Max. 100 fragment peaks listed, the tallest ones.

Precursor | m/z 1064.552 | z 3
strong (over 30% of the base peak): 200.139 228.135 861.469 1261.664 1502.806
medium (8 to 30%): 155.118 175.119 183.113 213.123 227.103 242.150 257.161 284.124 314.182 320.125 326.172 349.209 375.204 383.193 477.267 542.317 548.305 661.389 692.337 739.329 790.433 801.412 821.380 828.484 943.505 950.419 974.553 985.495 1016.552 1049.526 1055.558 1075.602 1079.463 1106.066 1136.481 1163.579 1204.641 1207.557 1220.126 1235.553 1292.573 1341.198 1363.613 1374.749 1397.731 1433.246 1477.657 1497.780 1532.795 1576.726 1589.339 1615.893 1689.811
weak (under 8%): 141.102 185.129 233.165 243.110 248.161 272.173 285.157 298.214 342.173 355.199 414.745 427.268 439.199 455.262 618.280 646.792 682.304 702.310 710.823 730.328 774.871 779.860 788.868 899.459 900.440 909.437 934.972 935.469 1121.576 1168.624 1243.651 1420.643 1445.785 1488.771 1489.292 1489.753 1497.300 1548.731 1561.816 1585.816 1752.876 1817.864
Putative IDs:
#1 GSERYVEEEGVGAGGVLGAIGETIAEIAQTTK (fairly confident, 90%)
Modified residues: none
Molecular formula: C136H223N37O51
Calculated monoisotopic mass: 3190.5994 Da
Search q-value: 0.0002
Residues the ladder does not order: G1-V6, T31-K32
Labelled peaks: 248.161: y2 | 349.209: y3 | 477.267: y4 | 548.305: y5 | 661.389: y6 | 790.433: y7 | 861.469: y8 | 974.553: y9 | 1075.602: y10 | 1204.641: y11 | 1261.664: y12 | 1374.749: y13 | 1445.785: y14 | 1502.806: y15 | 1615.893: y16 | 692.337: b6 | 821.380: b7 | 950.419: b8 | 1079.463: b9 | 1136.481: b10 | 1235.553: b11 | 618.280: b11^2 | 1292.573: b12 | 646.792: b12^2 | 1363.613: b13 | 682.304: b13^2 | 1420.643: b14 | 710.823: b14^2 | 1477.657: b15 | 739.329: b15^2 | 1576.726: b16 | 788.868: b16^2 | 1689.811: b17 | 1817.864: b19 | 909.437: b19^2 | 1243.651: y12-H2O | 702.310: b14-NH3^2 | 730.328: b15-H2O^2 | 779.860: b16-H2O^2 | 900.440: b19-H2O^2 | 985.495: b21-H2O^2 | 1207.557: a11 | 1548.731: a16 | 185.129: internal AI | 228.135: internal VGA | 242.150: internal LGA | 243.110: internal GAGG | 285.157: internal GVGA

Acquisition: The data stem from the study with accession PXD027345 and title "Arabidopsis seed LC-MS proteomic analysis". Sample species: Arabidopsis thaliana. Sample conditions: strain: Columbia-0; material: germinating seeds; genotype: wild type; extract: total protein, chloroform/methanol precipitation, tryptic digest. Protease for the digest: trypsin. How were the spectra acquired? On Q Exactive HF, using HCD.